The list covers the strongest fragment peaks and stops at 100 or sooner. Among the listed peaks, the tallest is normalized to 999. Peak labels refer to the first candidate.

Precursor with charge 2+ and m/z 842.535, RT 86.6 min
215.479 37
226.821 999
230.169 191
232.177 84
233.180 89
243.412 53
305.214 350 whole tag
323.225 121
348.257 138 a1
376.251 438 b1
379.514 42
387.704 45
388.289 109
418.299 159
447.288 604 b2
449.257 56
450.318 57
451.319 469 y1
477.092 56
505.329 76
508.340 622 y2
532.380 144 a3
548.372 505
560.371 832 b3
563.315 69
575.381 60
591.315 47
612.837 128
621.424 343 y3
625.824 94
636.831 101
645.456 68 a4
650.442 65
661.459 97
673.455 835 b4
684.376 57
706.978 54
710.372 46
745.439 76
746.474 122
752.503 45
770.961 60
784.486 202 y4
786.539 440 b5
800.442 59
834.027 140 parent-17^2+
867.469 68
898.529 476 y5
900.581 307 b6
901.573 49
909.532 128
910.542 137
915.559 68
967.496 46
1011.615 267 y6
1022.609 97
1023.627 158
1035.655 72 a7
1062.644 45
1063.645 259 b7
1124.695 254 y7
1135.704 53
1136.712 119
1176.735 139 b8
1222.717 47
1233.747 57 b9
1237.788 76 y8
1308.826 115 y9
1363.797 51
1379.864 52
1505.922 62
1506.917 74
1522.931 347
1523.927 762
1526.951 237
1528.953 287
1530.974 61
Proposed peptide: [+304.2071]-AAILINYLGK[+304.2071]
Probability correct: 0.99
Molecular formula: C67[13C]14H136N14[15N]4O19 | Explained intensity: 53% | Bond coverage: 9 of 9 | Measured neutral mass: 1683.055 Da

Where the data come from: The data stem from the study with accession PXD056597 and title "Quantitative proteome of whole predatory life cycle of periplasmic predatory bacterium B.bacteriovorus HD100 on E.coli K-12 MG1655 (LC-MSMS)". The sample was obtained from Bdellovibrio bacteriovorus HD100. Experimental condition: strain: HD100 and K-12 MG1655; material: cell pellet; genotype: wild type; medium: Ca/HEPES buffer. Digested with trypsin. Tandem mass spectra were obtained on Orbitrap Fusion Lumos.